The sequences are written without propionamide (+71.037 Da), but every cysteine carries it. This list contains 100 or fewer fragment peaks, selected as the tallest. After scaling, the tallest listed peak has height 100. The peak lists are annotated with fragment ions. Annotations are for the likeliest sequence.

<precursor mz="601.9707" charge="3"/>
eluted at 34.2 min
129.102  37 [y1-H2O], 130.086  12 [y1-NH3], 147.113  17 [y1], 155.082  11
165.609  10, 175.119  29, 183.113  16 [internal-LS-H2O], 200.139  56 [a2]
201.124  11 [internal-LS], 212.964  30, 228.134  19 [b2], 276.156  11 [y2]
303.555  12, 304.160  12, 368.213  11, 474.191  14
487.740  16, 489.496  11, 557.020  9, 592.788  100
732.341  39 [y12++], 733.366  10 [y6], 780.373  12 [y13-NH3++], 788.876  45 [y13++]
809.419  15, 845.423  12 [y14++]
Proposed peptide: NLLSEKEQEAKEEEK
Certainty: probable, 90%
Calculated mass: 1802.8898 Da
Precursor error: +0.3 ppm
Matched intensity: 52%
Bonds covered: 6 of 14
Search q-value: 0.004
Order not fixed by the main ion series: S4-E9, A10-E13

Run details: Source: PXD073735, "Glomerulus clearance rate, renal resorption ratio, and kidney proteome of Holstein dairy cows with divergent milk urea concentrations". Species: Bos taurus. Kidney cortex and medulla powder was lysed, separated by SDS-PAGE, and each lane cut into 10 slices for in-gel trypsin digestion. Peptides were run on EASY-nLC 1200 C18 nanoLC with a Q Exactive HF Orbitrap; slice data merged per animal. Sample details: strain: German Holstein; material: kidney cortex and medulla; medium: total mixed ration, 15% crude protein. Proteolysis was carried out with trypsin. Recorded on Q Exactive HF.